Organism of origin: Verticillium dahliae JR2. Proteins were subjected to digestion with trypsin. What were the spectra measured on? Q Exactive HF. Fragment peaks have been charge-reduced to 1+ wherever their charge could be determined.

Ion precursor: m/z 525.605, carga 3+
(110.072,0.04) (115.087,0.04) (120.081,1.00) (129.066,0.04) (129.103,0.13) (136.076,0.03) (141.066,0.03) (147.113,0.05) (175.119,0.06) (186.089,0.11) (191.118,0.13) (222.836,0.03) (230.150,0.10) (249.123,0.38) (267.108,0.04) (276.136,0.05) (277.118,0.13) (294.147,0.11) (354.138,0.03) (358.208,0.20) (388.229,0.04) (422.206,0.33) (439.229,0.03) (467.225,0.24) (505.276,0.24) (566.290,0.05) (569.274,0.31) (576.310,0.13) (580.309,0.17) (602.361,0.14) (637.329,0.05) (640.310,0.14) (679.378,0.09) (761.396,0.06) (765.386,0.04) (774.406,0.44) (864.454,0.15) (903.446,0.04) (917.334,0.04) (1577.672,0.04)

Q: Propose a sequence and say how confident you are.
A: LSHEIVAGGAAFGAM[+15.9949]K
Est. probability: 99%

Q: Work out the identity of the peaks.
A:
imm(H): 110.072
imm(F): 120.081
AG internal: 129.066
y1-H2O: 129.103
y1: 147.113
AGG internal: 186.089
y2-CH4SO: 230.150
HE internal: 267.108
y2-H2O: 276.136
y2-NH3: 277.118
y2: 294.147
SHE internal: 354.138
y4-CH4SO: 358.208
y4: 422.206
a4: 439.229
b4: 467.225
y5-CH4SO: 505.276
y5: 569.274
y6-CH4SO: 576.310
b5: 580.309
y6: 640.310
b6: 679.378
y9-CH4SO: 761.396
b9: 864.454

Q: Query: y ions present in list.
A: y1, y2, y4, y5 and y6.

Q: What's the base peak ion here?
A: Assignment for m/z 120.081: imm(F), i.e. the immonium ion of phenylalanine.

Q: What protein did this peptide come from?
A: CipC protein (BJF96_g9364, A0AA44W9M4), residues 23 to 38 (not unique: other genes encoding it, 1).